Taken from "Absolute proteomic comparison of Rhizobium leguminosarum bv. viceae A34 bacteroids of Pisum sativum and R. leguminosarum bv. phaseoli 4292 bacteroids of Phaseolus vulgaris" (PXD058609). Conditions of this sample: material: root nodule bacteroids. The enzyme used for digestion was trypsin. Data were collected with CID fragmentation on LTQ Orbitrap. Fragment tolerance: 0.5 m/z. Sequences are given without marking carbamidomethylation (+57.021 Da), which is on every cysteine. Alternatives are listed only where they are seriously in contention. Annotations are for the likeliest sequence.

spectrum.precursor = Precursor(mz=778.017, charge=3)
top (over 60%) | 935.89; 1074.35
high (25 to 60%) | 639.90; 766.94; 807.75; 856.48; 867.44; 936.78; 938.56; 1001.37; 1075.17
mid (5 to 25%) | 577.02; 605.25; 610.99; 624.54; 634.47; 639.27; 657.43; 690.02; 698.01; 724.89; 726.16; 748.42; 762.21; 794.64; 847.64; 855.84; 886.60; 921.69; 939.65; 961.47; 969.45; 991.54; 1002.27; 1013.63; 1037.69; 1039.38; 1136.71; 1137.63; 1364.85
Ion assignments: y7 at 867.44, y8 at 938.56, y9 at 1037.69, y10 at 1136.71, y14^2 at 807.75, y16^2 at 935.89, y18^2 at 1074.35, b7 at 856.48, b12^2 at 698.01, b17^2 at 969.45, y17-H2O^2 at 991.54, b5-NH3 at 605.25, y8 M+1 at 939.65, y10 M+1 at 1137.63
Sequence: ANFECPHPDQVVADQNDFTK
Posterior probability: 99%
Mods: only the fixed ones; Backbone bonds with an ion: 9 of 19; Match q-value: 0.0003; Species: Rhizobium leguminosarum; Order not fixed by the main ion series: A1-N2, F3-E4, C5-P6, P8-Q10, D14-D17, F18-K20